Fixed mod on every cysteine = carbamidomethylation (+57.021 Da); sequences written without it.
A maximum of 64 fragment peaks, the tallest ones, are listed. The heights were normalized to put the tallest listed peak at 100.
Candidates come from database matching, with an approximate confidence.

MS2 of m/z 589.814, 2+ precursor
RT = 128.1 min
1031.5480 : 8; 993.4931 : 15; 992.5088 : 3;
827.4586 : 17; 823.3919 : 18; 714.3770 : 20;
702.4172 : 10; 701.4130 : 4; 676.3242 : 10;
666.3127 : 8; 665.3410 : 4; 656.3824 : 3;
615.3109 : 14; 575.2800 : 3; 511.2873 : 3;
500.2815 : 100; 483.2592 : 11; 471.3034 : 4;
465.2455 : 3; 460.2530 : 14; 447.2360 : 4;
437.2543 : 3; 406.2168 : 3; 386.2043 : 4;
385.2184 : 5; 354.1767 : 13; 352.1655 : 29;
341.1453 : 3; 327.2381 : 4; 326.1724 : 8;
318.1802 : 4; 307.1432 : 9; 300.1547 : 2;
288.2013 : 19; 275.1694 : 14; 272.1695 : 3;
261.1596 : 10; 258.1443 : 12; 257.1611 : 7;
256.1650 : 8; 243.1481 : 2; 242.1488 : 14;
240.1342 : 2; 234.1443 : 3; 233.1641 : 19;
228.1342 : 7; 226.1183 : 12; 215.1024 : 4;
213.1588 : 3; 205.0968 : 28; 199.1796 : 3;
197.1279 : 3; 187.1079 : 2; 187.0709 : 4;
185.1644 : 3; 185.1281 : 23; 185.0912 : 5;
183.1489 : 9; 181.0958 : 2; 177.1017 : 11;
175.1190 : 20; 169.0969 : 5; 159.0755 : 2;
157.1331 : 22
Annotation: y2 275.1694 | y4 500.2815 | y5 615.3109 | y6 714.3770 | y7 827.4586 | y9 1031.5480 | b2 205.0968 | b3 352.1655 | b4 465.2455 | y2-H2O 257.1611 | y2-NH3 258.1443 | y3-H2O 385.2184 | y3-NH3 386.2043 | y4-NH3 483.2592 | b4-H2O 447.2360 | a2 177.1017 | a4 437.2543 | internal-LV-CO 185.1644 | internal-VD-CO 187.1079 | internal-LV 213.1588 | internal-VD 215.1024 | internal-PQ 226.1183 | internal-FL-CO 233.1641 | internal-FL 261.1596 | internal-GFL 318.1802 | internal-DPQ 341.1453 | internal-PQQ 354.1767
Peptide call: FGFLVDPQQK (firm, 99%)
Modified residues: none; Formula: C56H83N13O15; Calculated mass: 1177.6132 Da; Backbone bonds with an ion: 7 of 9; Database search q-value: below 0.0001; Order not shown by the fragments: P7-Q8, Q9-K10

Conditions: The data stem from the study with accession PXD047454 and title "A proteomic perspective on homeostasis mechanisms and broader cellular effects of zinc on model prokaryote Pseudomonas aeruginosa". Taxonomy: Pseudomonas aeruginosa PAO1. The sample: material: cells; medium: M9 minimal medium; time: 16 h (mid-log phase). The digestion used trypsin. Recorded on Q Exactive.